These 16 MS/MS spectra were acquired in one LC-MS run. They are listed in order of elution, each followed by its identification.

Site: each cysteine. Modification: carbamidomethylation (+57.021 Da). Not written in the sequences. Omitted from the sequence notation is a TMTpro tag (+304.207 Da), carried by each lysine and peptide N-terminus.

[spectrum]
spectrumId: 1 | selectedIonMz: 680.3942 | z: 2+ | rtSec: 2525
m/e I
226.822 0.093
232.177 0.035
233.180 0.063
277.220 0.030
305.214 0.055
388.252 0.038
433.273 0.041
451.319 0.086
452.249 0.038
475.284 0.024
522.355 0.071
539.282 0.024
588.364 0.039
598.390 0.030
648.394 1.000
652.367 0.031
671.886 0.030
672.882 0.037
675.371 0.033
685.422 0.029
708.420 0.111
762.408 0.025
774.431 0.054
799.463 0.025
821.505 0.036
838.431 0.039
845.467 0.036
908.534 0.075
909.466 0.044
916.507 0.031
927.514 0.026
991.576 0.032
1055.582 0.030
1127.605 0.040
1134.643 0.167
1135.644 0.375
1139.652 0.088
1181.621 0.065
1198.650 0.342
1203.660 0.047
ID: M(+15.99)SIGEAK
How sure: almost certain
Calculated monoisotopic mass: 1358.7725 Da | Matched intensity: 51% | Backbone bonds with an ion: 5 of 6 | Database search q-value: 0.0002 | Measured neutral mass: 1358.774 Da | Residues whose order the peaks leave open: G4-E5
Fragment ions:
451.319 → y1
522.355 → y2
708.420 → y4
821.505 → y5
908.534 → y6
452.249 → b1
539.282 → b2
652.367 → b3
838.431 → b5
909.466 → b6
475.284 → b2-CH4SO
588.364 → b3-CH4SO
774.431 → b5-CH4SO
845.467 → b6-CH4SO
648.394 → prec-CH4SO²⁺
671.886 → prec-NH3²⁺
305.214 → intact tag

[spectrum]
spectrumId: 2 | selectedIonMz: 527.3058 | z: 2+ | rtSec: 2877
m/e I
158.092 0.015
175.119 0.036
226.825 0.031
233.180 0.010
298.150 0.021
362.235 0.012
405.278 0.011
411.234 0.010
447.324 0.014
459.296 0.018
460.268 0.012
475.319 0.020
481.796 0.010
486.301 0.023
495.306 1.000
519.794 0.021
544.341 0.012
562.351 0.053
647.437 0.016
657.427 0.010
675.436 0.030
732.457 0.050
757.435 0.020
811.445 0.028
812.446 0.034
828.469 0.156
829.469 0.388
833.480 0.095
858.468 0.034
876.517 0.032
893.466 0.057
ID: GLSLGM(+15.99)R
How sure: highly likely
Calculated monoisotopic mass: 1052.5973 Da | Matched intensity: 56% | Backbone bonds with an ion: 6 of 6 | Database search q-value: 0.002 | Measured neutral mass: 1052.597 Da | Residues whose order the peaks leave open: none
Fragment ions:
175.119 → y1
362.235 → b1
475.319 → b2
562.351 → b3
675.436 → b4
732.457 → b5
158.092 → y1-NH3
544.341 → b3-H2O
657.427 → b4-H2O
447.324 → a2
647.437 → a4
495.306 → prec-CH4SO²⁺

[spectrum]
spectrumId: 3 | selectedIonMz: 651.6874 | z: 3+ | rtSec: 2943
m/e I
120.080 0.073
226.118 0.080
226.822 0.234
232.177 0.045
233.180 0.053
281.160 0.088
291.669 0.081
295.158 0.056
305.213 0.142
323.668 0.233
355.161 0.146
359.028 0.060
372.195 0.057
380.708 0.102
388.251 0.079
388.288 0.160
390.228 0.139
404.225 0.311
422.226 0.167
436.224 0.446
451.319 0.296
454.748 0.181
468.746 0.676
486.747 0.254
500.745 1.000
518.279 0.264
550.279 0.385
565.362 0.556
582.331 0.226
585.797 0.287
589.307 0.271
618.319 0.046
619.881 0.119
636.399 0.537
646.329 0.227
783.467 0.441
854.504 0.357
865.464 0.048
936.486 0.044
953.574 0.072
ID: M(+15.99)HGPQEVAFANK
How sure: almost certain
Calculated monoisotopic mass: 1952.0435 Da | Matched intensity: 66% | Backbone bonds with an ion: 10 of 11 | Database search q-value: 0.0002 | Measured neutral mass: 1952.040 Da | Residues whose order the peaks leave open: M1-H2
Fragment ions:
451.319 → y1
565.362 → y2
636.399 → y3
783.467 → y4
854.504 → y5
953.574 → y6
589.307 → b2
295.158 → b2²⁺
646.329 → b3
323.668 → b3²⁺
372.195 → b4²⁺
436.224 → b5²⁺
500.745 → b6²⁺
550.279 → b7²⁺
585.797 → b8²⁺
582.331 → b3-CH4SO
936.486 → b6-CH4SO
226.118 → int(PQ)
355.161 → int(PQE)
120.080 → imm(F)
305.213 → intact tag

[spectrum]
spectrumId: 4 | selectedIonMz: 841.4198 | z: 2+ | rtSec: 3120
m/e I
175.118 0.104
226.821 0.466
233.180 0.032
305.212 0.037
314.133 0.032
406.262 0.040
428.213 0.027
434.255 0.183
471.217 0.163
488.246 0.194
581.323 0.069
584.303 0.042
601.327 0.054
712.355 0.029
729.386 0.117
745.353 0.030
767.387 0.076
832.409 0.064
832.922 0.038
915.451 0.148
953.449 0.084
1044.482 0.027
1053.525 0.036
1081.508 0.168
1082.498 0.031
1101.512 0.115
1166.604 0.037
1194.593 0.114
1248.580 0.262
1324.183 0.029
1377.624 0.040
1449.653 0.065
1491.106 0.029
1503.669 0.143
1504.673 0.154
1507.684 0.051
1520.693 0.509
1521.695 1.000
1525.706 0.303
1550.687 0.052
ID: EFGEGEQLPSER
How sure: almost certain
Calculated monoisotopic mass: 1680.8280 Da | Matched intensity: 42% | Backbone bonds with an ion: 8 of 11 | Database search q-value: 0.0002 | Measured neutral mass: 1680.825 Da | Residues whose order the peaks leave open: G5-E6, P9-E11
Fragment ions:
175.118 → y1
488.246 → y4
601.327 → y5
729.386 → y6
915.451 → y8
1044.482 → y9
1101.512 → y10
1248.580 → y11
434.255 → b1
581.323 → b2
767.387 → b4
953.449 → b6
1081.508 → b7
1194.593 → b8
471.217 → y4-NH3
584.303 → y5-NH3
712.355 → y6-NH3
406.262 → a1
1166.604 → a8
832.409 → prec-H2O²⁺
314.133 → int(PSE)
428.213 → int(GEQL)
305.212 → intact tag

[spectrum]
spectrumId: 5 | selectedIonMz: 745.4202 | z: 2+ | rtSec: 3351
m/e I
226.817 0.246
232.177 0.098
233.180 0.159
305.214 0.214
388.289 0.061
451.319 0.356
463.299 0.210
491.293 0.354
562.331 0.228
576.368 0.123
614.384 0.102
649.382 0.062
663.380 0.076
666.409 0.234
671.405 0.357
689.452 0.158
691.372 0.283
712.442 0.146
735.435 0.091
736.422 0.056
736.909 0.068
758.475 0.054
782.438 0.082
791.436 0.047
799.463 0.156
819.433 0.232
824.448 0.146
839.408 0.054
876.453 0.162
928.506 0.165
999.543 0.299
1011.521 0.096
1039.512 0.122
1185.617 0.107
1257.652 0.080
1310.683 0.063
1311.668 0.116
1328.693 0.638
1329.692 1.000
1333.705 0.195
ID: WAEQGYK
How sure: almost certain
Calculated monoisotopic mass: 1488.8222 Da | Matched intensity: 48% | Backbone bonds with an ion: 6 of 6 | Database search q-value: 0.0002 | Measured neutral mass: 1488.826 Da | Residues whose order the peaks leave open: none
Fragment ions:
451.319 → y1
614.384 → y2
671.405 → y3
799.463 → y4
928.506 → y5
999.543 → y6
491.293 → b1
562.331 → b2
691.372 → b3
819.433 → b4
876.453 → b5
1039.512 → b6
782.438 → y4-NH3
463.299 → a1
663.380 → a3
791.436 → a4
1011.521 → a6
736.909 → prec-NH3²⁺
305.214 → intact tag

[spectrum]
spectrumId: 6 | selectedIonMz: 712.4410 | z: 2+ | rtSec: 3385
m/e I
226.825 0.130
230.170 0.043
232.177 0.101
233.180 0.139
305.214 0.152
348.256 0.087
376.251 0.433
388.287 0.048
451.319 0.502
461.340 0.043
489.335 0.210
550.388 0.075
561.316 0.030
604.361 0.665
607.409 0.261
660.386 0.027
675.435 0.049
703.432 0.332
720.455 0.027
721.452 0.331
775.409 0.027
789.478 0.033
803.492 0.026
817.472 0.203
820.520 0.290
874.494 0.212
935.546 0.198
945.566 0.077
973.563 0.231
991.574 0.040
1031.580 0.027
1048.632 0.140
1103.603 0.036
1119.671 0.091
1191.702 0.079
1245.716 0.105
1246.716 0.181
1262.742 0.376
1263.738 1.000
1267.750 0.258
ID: AIDVNGVK
How sure: almost certain
Calculated monoisotopic mass: 1422.8692 Da | Matched intensity: 62% | Backbone bonds with an ion: 7 of 7 | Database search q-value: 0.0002 | Measured neutral mass: 1422.867 Da | Residues whose order the peaks leave open: none
Fragment ions:
451.319 → y1
550.388 → y2
607.409 → y3
721.452 → y4
820.520 → y5
935.546 → y6
1048.632 → y7
376.251 → b1
489.335 → b2
604.361 → b3
703.432 → b4
817.472 → b5
874.494 → b6
973.563 → b7
803.492 → y5-NH3
348.256 → a1
461.340 → a2
675.435 → a4
789.478 → a5
945.566 → a7
305.214 → intact tag

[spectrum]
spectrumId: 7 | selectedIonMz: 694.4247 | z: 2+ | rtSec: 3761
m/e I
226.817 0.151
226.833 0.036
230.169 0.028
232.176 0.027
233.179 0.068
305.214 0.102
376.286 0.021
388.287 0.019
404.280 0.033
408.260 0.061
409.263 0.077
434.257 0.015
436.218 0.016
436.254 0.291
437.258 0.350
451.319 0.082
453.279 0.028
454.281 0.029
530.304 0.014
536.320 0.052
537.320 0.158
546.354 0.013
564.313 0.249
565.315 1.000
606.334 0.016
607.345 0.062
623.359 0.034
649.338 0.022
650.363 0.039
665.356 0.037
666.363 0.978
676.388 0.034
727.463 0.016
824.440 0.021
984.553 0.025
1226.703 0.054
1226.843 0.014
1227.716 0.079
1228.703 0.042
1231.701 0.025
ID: VAADYLK
How sure: highly likely
Calculated monoisotopic mass: 1386.8368 Da | Matched intensity: 7% | Backbone bonds with an ion: 5 of 6 | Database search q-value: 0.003 | Measured neutral mass: 1386.835 Da | Residues whose order the peaks leave open: none
Fragment ions:
451.319 → y1
727.463 → y3
984.553 → y6
404.280 → b1
546.354 → b3
824.440 → b5
376.286 → a1
305.214 → intact tag

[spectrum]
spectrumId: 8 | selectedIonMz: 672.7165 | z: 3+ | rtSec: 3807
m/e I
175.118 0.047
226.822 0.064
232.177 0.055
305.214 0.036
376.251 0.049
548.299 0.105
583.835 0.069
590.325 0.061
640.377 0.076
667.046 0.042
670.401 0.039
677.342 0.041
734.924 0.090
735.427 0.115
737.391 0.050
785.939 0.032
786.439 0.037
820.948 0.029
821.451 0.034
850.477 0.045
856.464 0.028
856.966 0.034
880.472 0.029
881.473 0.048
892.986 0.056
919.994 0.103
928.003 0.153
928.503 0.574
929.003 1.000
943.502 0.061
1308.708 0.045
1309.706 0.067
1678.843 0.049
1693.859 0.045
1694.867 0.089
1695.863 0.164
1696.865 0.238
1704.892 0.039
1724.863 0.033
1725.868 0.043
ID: AGDEGKLFGSIGTR
How sure: almost certain
Calculated monoisotopic mass: 2015.1297 Da | Matched intensity: 25% | Backbone bonds with an ion: 8 of 13 | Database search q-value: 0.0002 | Measured neutral mass: 2015.128 Da | Residues whose order the peaks leave open: G2-D3, G5-K6, G9-S10, I11-T13
Fragment ions:
175.118 → y1
590.325 → y6
737.391 → y7
850.477 → y8
670.401 → y10²⁺
734.924 → y11²⁺
820.948 → y13²⁺
376.251 → b1
548.299 → b3
677.342 → b4
583.835 → b6²⁺
640.377 → b7²⁺
785.939 → b10²⁺
667.046 → prec-NH3³⁺
305.214 → intact tag
735.427 → y11²⁺ M+1
786.439 → b10²⁺ M+1
821.451 → y13²⁺ M+1

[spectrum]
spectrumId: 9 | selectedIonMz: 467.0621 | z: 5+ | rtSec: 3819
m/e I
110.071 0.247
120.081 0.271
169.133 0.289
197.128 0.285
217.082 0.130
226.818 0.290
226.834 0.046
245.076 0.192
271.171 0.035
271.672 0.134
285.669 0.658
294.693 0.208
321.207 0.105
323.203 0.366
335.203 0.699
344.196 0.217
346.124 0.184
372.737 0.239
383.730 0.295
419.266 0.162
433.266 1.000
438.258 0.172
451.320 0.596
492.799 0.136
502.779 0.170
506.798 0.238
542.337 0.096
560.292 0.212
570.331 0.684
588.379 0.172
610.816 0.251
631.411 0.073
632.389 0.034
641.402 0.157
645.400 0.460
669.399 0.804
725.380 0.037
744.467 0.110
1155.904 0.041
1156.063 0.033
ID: QHVPVFVTDEMVGHK
How sure: almost certain
Calculated monoisotopic mass: 2330.2702 Da | Matched intensity: 80% | Backbone bonds with an ion: 12 of 14 | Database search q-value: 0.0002 | Measured neutral mass: 2330.274 Da | Residues whose order the peaks leave open: Q1-H2, V5-F6
Fragment ions:
451.320 → y1
588.379 → y2
294.693 → y2²⁺
645.400 → y3
323.203 → y3²⁺
744.467 → y4
372.737 → y4²⁺
438.258 → y5²⁺
502.779 → y6²⁺
560.292 → y7²⁺
610.816 → y8²⁺
570.331 → b2
285.669 → b2²⁺
669.399 → b3
335.203 → b3²⁺
383.730 → b4²⁺
506.798 → b6²⁺
542.337 → a2
641.402 → a3
169.133 → int(VP-CO)
197.128 → int(VP)
217.082 → int(TD)
245.076 → int(DE)
344.196 → int(PVF)
346.124 → int(TDE)
110.071 → imm(H)
120.081 → imm(F)

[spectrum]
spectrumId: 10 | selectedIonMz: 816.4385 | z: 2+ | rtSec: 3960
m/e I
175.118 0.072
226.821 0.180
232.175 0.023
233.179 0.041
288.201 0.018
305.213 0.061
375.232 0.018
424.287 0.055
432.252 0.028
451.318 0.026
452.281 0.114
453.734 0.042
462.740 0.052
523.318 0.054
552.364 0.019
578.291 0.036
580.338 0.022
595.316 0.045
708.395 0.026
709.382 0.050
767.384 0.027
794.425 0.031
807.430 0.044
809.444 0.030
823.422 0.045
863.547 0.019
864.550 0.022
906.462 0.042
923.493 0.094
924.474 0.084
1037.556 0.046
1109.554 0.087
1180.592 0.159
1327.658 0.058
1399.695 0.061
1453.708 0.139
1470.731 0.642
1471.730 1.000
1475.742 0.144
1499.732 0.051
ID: FAGENTIYGSIR
How sure: almost certain
Calculated monoisotopic mass: 1630.8640 Da | Matched intensity: 35% | Backbone bonds with an ion: 11 of 11 | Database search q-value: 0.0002 | Measured neutral mass: 1630.862 Da | Residues whose order the peaks leave open: none
Fragment ions:
175.118 → y1
288.201 → y2
375.232 → y3
432.252 → y4
595.316 → y5
708.395 → y6
809.444 → y7
923.493 → y8
1109.554 → y10
1180.592 → y11
452.281 → b1
523.318 → b2
580.338 → b3
709.382 → b4
823.422 → b5
924.474 → b6
1037.556 → b7
578.291 → y5-NH3
453.734 → y8-NH3²⁺
906.462 → b6-H2O
1327.658 → b10-NH3
424.287 → a1
807.430 → prec-H2O²⁺
305.213 → intact tag

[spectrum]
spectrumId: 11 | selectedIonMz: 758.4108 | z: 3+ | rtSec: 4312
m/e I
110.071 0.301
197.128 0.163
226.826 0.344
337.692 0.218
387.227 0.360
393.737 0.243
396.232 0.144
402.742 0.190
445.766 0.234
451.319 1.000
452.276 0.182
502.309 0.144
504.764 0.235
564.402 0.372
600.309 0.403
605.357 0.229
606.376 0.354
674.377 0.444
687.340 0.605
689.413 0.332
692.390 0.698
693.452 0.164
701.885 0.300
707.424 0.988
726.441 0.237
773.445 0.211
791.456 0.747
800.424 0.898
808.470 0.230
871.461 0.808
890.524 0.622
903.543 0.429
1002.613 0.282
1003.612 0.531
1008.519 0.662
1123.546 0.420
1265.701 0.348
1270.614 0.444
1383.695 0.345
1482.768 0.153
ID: ATGASVVLFDHALSPAQER
How sure: almost certain
Calculated monoisotopic mass: 2272.2136 Da | Matched intensity: 59% | Backbone bonds with an ion: 11 of 18 | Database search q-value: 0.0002 | Measured neutral mass: 2272.211 Da | Residues whose order the peaks leave open: A1-A4, P15-R19
Fragment ions:
600.309 → y5
687.340 → y6
800.424 → y7
871.461 → y8
1008.519 → y9
504.764 → y9²⁺
1123.546 → y10
1270.614 → y11
1383.695 → y12
1482.768 → y13
605.357 → b4
692.390 → b5
791.456 → b6
890.524 → b7
1003.612 → b8
1265.701 → b10
701.885 → b11²⁺
674.377 → b5-H2O
773.445 → b6-H2O
110.071 → imm(H)
Another precursor seems to contribute: STLTPVVISNM(+15.99)DEIK, charge 3, m/z 757.76; its peaks: y1 451.319, y2 564.402, b3 606.376, b4 707.424, y4 808.470, b6 903.543, b7 1002.613

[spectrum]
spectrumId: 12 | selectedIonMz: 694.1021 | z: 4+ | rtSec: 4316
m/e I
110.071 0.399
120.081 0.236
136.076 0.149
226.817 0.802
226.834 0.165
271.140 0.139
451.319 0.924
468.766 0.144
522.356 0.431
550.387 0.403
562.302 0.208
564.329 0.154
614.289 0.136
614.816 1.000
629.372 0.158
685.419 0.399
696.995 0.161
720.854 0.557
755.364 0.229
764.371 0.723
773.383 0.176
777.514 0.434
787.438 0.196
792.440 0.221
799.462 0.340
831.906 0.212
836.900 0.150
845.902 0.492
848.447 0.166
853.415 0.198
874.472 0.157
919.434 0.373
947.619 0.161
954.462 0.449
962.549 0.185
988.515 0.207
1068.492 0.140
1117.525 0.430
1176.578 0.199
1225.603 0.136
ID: FREGAFTDPDSYFHNYAK
How sure: almost certain
Calculated monoisotopic mass: 2772.3793 Da | Matched intensity: 60% | Backbone bonds with an ion: 9 of 17 | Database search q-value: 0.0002 | Measured neutral mass: 2772.379 Da | Residues whose order the peaks leave open: F1-D8, P9-D10
Fragment ions:
451.319 → y1
522.356 → y2
685.419 → y3
799.462 → y4
468.766 → y5²⁺
773.383 → y10²⁺
614.816 → b8²⁺
720.854 → b10²⁺
764.371 → b11²⁺
845.902 → b12²⁺
919.434 → b13²⁺
696.995 → b15³⁺
848.447 → b5-NH3
755.364 → b11-H2O²⁺
836.900 → b12-H2O²⁺
1117.525 → b16-H2O²⁺
110.071 → imm(H)
120.081 → imm(F)
136.076 → imm(Y)

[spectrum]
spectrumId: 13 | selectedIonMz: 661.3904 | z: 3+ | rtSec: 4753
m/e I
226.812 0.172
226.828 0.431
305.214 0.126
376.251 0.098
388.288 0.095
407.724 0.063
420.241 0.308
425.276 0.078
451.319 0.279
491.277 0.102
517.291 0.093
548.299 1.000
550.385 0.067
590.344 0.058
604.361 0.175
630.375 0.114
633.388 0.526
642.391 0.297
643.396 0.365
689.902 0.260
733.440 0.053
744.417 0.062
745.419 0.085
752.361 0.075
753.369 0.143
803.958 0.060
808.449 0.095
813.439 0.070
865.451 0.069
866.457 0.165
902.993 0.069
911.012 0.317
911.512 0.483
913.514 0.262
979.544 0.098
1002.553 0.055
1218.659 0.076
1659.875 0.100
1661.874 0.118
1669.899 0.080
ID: ALDFGPIDELRK
How sure: highly likely
Calculated monoisotopic mass: 1981.1494 Da | Matched intensity: 16% | Backbone bonds with an ion: 5 of 11 | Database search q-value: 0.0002 | Measured neutral mass: 1981.149 Da | Residues whose order the peaks leave open: L2-D3, F4-G5, P6-D8, E9-R11
Fragment ions:
451.319 → y1
425.276 → y4²⁺
689.902 → y9²⁺
803.958 → y11²⁺
376.251 → b1
604.361 → b3
808.449 → b5
305.214 → intact tag

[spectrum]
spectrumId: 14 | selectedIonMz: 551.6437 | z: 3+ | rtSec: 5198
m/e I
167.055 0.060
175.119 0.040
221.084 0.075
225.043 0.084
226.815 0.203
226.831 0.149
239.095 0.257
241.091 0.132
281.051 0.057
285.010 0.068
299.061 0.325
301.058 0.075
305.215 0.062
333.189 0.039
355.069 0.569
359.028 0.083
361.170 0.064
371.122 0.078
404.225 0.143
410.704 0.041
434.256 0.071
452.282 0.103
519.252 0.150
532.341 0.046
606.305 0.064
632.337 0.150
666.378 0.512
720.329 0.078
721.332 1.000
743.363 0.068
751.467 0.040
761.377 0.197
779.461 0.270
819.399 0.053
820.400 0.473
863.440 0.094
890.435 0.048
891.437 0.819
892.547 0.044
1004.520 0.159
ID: FVDLIEIDAASR
How sure: almost certain
Calculated monoisotopic mass: 1651.9106 Da | Matched intensity: 26% | Backbone bonds with an ion: 9 of 11 | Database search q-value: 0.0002 | Measured neutral mass: 1651.909 Da | Residues whose order the peaks leave open: V2-D3, A10-S11
Fragment ions:
175.119 → y1
333.189 → y3
404.225 → y4
519.252 → y5
632.337 → y6
761.377 → y7
452.282 → b1
666.378 → b3
779.461 → b4
892.547 → b5
743.363 → y7-H2O
751.467 → a4
305.215 → intact tag

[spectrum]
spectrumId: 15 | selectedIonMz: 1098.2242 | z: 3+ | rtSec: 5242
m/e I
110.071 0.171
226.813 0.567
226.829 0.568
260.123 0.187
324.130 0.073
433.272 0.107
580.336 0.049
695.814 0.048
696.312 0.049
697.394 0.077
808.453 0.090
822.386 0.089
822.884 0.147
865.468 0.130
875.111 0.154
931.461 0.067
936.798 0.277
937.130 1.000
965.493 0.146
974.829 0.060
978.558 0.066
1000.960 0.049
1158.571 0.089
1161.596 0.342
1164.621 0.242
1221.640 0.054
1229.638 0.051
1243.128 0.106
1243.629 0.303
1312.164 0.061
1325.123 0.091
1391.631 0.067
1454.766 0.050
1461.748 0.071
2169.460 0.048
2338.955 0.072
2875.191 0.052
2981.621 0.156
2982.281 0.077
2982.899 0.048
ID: QFLDGIADGPVPFRYPAGDYHADLLPGS
How sure: highly likely
Calculated monoisotopic mass: 3291.6525 Da | Matched intensity: 18% | Backbone bonds with an ion: 8 of 27 | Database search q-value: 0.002 | Measured neutral mass: 3291.651 Da | Residues whose order the peaks leave open: L3-D4, A7-D8, P10-L25, P26-S28
Fragment ions:
260.123 → y3
433.272 → b1
580.336 → b2
808.453 → b4
865.468 → b5
978.558 → b6
1164.621 → b8
1221.640 → b9
110.071 → imm(H)

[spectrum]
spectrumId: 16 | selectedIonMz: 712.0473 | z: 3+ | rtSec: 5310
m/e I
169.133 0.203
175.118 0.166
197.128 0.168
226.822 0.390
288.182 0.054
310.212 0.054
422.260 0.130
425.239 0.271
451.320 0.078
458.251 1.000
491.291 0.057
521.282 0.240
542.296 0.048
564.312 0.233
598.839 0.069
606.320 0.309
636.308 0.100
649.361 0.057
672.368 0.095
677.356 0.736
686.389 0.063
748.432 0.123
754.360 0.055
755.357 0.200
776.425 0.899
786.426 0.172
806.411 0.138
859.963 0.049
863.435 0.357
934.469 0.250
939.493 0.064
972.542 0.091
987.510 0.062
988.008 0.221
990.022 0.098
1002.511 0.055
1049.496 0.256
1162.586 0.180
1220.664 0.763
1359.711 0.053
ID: WDAVPVLDAGGLDAFQR
How sure: almost certain
Calculated monoisotopic mass: 2133.1179 Da | Matched intensity: 54% | Backbone bonds with an ion: 12 of 16 | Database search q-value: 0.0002 | Measured neutral mass: 2133.120 Da | Residues whose order the peaks leave open: P5-V6, G11-L12, A14-Q16
Fragment ions:
175.118 → y1
521.282 → y4
636.308 → y5
806.411 → y7
863.435 → y8
934.469 → y9
1049.496 → y10
1162.586 → y11
491.291 → b1
606.320 → b2
677.356 → b3
776.425 → b4
972.542 → b6
649.361 → a3
748.432 → a4
169.133 → int(VP-CO)
197.128 → int(VP)
310.212 → int(PVL)
425.239 → int(PVLD)

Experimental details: Digestion was done with trypsin. The instrument was Orbitrap Fusion Lumos.